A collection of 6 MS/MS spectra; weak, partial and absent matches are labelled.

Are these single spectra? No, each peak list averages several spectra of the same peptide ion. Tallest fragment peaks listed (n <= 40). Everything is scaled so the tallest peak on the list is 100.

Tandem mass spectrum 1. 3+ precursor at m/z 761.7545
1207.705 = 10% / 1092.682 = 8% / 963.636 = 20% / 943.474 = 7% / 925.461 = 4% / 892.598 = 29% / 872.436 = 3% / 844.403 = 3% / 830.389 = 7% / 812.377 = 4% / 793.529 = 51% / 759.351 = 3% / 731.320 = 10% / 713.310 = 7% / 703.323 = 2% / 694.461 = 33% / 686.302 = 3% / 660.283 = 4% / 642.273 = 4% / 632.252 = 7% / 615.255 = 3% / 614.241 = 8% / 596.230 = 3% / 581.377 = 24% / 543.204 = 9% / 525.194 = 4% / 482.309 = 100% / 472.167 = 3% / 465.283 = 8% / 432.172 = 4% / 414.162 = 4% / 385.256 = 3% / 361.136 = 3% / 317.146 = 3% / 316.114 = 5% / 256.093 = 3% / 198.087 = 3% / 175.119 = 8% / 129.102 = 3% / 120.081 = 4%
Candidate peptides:
1. KLTNM[Oxidation]RASGTDEAVVLVPPIR [high]
Modifications: oxidation on M5 | Backbone bonds with an ion: 10 of 20 | Taxon: Escherichia coli
Peak labels: 175.119: y1, 316.114: DEA internal, 317.146: ASGT internal, 361.136: SGTD internal, 385.256: y3, 465.283: y4-NH3, 482.309: y4, 581.377: y5, 694.461: y6, 793.529: y7, 892.598: y8, 963.636: y9, 1092.682: y10, 1207.705: y11

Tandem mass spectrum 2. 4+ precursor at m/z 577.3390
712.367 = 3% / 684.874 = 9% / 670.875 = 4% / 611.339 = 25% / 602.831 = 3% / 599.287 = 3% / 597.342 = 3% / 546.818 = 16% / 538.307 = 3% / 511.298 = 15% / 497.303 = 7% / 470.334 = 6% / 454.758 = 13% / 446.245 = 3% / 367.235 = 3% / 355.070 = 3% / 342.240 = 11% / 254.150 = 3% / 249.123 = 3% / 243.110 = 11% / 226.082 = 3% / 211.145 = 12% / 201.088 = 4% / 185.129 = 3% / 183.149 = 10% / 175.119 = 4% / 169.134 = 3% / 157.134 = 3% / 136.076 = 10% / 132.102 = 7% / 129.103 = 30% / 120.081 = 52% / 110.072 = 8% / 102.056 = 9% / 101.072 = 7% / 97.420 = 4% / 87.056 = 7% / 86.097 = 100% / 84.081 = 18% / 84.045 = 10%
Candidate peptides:
1. KRTHLASNLAEFLNQLKPLL [fairly high]
Modifications: none | Backbone bonds with an ion: 8 of 19 | Taxon: Escherichia coli
Peak labels: 84.045: E-H2O immonium, 84.081: K-NH3 immonium, 86.097: L/I immonium, 87.056: N immonium, 101.072: Q immonium, 102.056: E immonium, 110.072: H immonium, 120.081: F immonium, 132.102: y1, 157.134: LA-CO internal, 183.149: PL-CO internal, 185.129: LA internal, 201.088: AE internal, 211.145: PL internal, 243.110: NQ internal, 342.240: y3, 446.245: b8-NH3^2+, 454.758: b8^2+, 470.334: y4, 511.298: b9^2+, 538.307: b10-NH3^2+, 546.818: b10^2+, 602.831: b11-NH3^2+, 611.339: b11^2+, 684.874: b12^2+

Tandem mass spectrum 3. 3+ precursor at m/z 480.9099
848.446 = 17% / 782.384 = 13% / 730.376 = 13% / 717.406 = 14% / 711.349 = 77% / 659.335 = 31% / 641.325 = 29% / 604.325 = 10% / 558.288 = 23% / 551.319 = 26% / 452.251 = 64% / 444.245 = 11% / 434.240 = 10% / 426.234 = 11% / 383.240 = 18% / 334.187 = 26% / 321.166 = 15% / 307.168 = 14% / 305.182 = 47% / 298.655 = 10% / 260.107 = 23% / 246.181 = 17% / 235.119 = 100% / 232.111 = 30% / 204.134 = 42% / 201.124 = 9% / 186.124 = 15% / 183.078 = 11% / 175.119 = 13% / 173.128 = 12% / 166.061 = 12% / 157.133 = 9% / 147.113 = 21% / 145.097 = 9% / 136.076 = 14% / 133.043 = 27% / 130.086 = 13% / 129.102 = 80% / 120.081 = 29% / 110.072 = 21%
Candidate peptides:
1. KLSN[Deamidated]NTAC[Carbamidomethyl]VFTGK [fairly high]
2. KLSNN[Deamidated]TAC[Carbamidomethyl]VFTGK [very low]
The site of the modification is ambiguous.
Modifications: deamidation on N4 and carbamidomethylation on C8 | Backbone bonds with an ion: 9 of 12 | Taxon: Escherichia coli
Peak labels for the first candidate: 120.081: F immonium, 129.102: y1-H2O, 130.086: y1-NH3, 133.043: C(cam) immonium, 147.113: y1, 173.128: LS-CO internal, 186.124: y2-H2O, 201.124: LS internal, 204.134: y2, 232.111: C[Carbamidomethyl]V-CO internal, 260.107: C[Carbamidomethyl]V internal, 305.182: y3, 321.166: b6-H2O^2+, 426.234: b4-H2O, 434.240: y4-H2O, 444.245: b4, 452.251: y4, 551.319: y5, 558.288: b5, 641.325: b6-H2O, 659.335: b6, 711.349: y6, 730.376: b7, 782.384: y7

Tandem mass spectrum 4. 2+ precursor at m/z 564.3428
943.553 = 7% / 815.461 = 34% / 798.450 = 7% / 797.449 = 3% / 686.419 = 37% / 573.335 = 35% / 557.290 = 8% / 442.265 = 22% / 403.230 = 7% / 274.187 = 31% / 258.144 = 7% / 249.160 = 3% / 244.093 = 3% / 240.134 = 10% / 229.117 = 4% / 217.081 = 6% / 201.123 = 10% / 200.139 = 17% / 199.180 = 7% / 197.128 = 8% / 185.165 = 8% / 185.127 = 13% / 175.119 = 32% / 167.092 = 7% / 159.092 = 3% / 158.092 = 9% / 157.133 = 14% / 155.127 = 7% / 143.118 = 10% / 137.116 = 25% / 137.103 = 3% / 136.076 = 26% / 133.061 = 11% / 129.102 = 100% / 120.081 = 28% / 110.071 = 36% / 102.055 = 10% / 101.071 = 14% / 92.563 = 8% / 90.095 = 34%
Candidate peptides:
1. LAKELGIEVR [high]
Modifications: none | Backbone bonds with an ion: 7 of 9 | Taxon: Escherichia coli
Peak labels: 102.055: E immonium, 157.133: a2, 158.092: y1-NH3, 175.119: y1, 185.127: b2, 274.187: y2, 403.230: y3, 442.265: b4, 573.335: y5, 686.419: y6, 797.449: y7-H2O, 815.461: y7, 943.553: y8

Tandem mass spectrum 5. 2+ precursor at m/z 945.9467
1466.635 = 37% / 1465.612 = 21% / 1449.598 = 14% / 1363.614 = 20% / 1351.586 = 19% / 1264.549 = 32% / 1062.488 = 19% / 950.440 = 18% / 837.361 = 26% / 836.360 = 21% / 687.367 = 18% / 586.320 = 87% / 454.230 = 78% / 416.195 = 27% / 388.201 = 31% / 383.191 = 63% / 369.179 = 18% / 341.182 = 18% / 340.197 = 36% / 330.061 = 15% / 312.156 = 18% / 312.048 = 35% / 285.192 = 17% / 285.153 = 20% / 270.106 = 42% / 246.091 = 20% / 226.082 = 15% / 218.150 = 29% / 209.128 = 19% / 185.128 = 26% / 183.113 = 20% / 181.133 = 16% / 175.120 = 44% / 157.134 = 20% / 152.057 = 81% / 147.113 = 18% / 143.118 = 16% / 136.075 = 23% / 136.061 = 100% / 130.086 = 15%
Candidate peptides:
1. LAAGLNSENALSN[Deamidated]EAMER [medium]
2. LAAGLNSEN[Deamidated]ALSNEAMER [very low]
The site of the modification is ambiguous.
Taxon: Escherichia coli
Peak labels for the first candidate: 157.134: a2, 175.120: y1, 185.128: b2, 837.361: y7, 950.440: y8, 1264.549: y11, 1351.586: y12, 1465.612: y13, 1466.635: y13 iso1

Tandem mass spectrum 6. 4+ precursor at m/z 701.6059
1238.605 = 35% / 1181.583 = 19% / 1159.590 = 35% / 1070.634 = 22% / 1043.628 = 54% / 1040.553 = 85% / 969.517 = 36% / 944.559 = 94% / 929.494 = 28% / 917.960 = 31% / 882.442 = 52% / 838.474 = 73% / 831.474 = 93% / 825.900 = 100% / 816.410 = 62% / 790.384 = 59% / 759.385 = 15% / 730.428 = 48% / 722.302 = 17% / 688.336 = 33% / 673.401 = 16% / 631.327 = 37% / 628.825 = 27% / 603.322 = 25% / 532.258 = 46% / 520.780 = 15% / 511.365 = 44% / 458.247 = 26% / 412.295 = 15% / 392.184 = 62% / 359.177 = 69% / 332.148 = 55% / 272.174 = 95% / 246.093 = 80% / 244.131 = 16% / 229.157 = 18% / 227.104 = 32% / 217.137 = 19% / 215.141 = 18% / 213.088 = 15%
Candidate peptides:
1. LGLKVPDDMAIAGFHGHDIGQVMEPR [high]
Modifications: none | Backbone bonds with an ion: 16 of 25 | Taxon: Escherichia coli
Peak labels: 213.088: PD internal, 227.104: EP internal, 272.174: y2, 332.148: HGH internal, 359.177: QVM internal, 412.295: b4, 511.365: b5, 520.780: b10^2+, 532.258: y4, 631.327: y5, 688.336: y12^2+, 759.385: y6, 790.384: y14^2+, 816.410: y7, 825.900: y15^2+, 838.474: b8, 882.442: y16^2+, 917.960: y17^2+, 929.494: y8, 969.517: b9, 1040.553: b10, 1181.583: y10, 1238.605: y11

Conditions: The sample under study is from Escherichia coli. MS/MS fragmentation: HCD.